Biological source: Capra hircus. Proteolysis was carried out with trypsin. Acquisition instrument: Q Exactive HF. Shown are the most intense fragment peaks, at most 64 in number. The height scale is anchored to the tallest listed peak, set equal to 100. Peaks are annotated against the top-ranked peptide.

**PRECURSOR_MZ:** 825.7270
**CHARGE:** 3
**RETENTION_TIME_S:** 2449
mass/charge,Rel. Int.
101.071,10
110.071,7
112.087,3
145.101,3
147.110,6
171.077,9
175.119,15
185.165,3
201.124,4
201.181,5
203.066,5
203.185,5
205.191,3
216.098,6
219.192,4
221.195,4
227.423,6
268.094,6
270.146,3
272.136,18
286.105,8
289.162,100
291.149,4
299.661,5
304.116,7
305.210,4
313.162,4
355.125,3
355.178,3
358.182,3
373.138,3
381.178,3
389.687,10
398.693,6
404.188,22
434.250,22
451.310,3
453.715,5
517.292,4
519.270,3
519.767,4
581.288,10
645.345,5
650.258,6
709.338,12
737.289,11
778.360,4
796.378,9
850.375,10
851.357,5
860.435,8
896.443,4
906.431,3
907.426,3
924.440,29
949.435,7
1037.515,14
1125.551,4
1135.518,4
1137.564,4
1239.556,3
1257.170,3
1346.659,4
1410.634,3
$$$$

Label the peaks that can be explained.
101.071: Q immonium | 112.087: R-NH3 immonium | 175.119: y1 | 201.124: IS internal | 203.066: SD internal | 216.098: QS internal | 272.136: y2-NH3 | 289.162: y2 | 305.210: whole tag | 404.188: y3 | 434.250: b1 | 517.292: b2-CH4SO | 581.288: b2 | 645.345: b3-CH4SO | 650.258: y5 | 709.338: b3 | 737.289: y6 | 778.360: b4-H2O | 796.378: b4 | 850.375: y7 | 860.435: b5-CH4SO | 896.443: a5 | 906.431: b5-H2O | 907.426: b5-NH3 | 924.440: b5 | 949.435: y8 | 1037.515: b6 | 1410.634: b10-NH3

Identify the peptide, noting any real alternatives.
[+304.2054]-EM[+15.9949]QSQISDTSVVLSMDN[+0.9840]NR
Estimated probability: 98%

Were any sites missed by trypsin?
It has none.

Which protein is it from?
Keratin, type II cytoskeletal 8 (KRT8, A0A452F6A0), residues 241 to 259; the same sequence is also encoded elsewhere (other genes: 1).

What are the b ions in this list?
b1, b2, b3, b4, b5 and b6.

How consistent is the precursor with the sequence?
Calculated m/z 825.7263 implies an error of +0.8 ppm.